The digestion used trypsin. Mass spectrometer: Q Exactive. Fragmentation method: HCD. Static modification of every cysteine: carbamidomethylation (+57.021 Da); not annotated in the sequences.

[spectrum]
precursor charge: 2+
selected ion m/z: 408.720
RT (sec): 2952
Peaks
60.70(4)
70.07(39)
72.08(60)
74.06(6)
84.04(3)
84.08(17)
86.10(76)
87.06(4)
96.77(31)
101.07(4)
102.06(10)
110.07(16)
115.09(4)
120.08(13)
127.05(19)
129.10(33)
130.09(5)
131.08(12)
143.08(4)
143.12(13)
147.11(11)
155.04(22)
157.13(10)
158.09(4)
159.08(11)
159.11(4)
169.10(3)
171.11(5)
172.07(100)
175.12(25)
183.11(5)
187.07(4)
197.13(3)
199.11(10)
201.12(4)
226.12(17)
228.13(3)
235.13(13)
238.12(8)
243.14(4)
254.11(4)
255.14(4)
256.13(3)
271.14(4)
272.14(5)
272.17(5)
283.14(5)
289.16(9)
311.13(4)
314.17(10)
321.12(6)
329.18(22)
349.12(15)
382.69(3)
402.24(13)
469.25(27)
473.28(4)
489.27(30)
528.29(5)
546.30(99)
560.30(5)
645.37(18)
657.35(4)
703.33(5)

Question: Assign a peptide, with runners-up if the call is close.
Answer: GNVGSINR - confident

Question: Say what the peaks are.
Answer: b2 172.07 | y5 546.30 | imm. L/I 86.10 | imm. V 72.08 | y4 489.27 | y1 175.12 | b2-NH3 155.04 | y6 645.37 | y3 402.24 | y2 289.16 | internal SI-H2O 183.11 | y5-H2O 528.29 | y2-NH3 272.14 | imm. N 87.06 | b3-NH3 254.11 | y1-NH3 158.09 | a3 243.14 | b3 271.14 | internal SI 201.12 | b4-NH3 311.13 | internal IN 228.13

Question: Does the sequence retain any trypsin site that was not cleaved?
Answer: There are none.

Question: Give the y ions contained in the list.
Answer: y1, y2, y3, y4, y5 and y6.

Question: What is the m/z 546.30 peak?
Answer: m/z: 546.30 | Ion: y5 | Description: the last 5 residues (GSINR), charge 1+